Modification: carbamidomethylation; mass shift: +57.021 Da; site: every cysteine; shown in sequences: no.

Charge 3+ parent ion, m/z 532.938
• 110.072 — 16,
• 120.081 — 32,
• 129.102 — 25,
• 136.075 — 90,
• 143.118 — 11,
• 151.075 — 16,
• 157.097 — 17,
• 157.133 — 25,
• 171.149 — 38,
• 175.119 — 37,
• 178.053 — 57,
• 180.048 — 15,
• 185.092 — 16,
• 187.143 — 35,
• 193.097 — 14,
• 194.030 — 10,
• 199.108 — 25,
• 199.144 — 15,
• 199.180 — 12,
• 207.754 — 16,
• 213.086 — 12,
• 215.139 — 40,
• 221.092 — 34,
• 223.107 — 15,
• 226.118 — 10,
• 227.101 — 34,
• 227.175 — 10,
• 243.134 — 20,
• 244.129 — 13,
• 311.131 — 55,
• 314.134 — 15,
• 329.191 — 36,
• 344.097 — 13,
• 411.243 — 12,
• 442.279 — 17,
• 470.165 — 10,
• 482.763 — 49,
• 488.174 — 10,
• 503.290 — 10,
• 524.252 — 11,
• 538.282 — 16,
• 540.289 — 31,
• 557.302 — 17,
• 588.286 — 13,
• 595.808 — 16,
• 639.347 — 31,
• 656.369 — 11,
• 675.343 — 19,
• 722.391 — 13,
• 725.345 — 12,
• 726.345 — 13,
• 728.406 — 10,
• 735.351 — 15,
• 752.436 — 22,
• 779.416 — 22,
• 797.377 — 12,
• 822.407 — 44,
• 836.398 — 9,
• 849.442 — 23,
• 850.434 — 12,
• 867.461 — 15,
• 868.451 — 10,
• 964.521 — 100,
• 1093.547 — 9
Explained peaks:
mz,ion
175.119,y1 +R
411.243,y3 +HV
540.289,y4 +E
639.347,y5 +V
752.436,y6 +L
867.461,y7 +D
964.521,y8 +P
482.763,y8^2
1093.547,y9 +E
595.808,y10^2 +P
221.092,b2 +YG
849.442,y7-H2O
850.434,y7-NH3
538.282,y9-H2O^2
193.097,a2
226.118,int. GVS-H2O
244.129,int. GVS
314.134,int. SPE
110.072,imm. H
136.075,imm. Y
Ranking:
  YGVSPEPDLVEHVR - 99%
Molecular formula: C71H109N19O23 | Calculated mass: 1595.7944 Da | Intensity explained: 39% | Precursor neutral mass: 1595.792 Da

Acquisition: Derived from Amycolatopsis mediterranei S699. Conditions of this sample: material: cells. The proteins had been digested by trypsin. Mass spectrometer used: Q Exactive.